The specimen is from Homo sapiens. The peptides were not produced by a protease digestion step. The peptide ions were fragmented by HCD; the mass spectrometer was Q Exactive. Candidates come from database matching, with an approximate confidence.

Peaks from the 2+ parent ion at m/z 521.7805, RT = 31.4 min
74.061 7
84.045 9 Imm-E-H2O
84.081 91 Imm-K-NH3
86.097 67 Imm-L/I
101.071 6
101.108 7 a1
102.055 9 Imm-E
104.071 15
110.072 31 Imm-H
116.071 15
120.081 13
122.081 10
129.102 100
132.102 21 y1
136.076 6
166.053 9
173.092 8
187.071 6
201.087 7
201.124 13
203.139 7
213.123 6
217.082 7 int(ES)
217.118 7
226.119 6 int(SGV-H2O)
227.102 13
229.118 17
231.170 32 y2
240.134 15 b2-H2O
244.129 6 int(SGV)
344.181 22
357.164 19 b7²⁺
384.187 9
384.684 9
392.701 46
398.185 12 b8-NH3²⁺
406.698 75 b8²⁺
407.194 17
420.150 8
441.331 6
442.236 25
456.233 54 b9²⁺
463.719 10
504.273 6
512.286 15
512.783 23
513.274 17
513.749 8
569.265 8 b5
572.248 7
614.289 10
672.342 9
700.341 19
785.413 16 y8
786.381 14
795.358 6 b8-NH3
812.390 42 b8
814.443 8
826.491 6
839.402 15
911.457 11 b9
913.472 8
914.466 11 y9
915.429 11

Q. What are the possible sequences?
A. KESSHSGVVL, probability 99%

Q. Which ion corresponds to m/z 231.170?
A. Ion y2 is the peak at m/z 231.170: the last 2 residues (VL), charge 1+.

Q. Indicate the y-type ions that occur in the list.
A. y1, y2, y8 and y9.

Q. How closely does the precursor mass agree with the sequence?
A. We calculate m/z 521.7800, so the error is +0.9 ppm.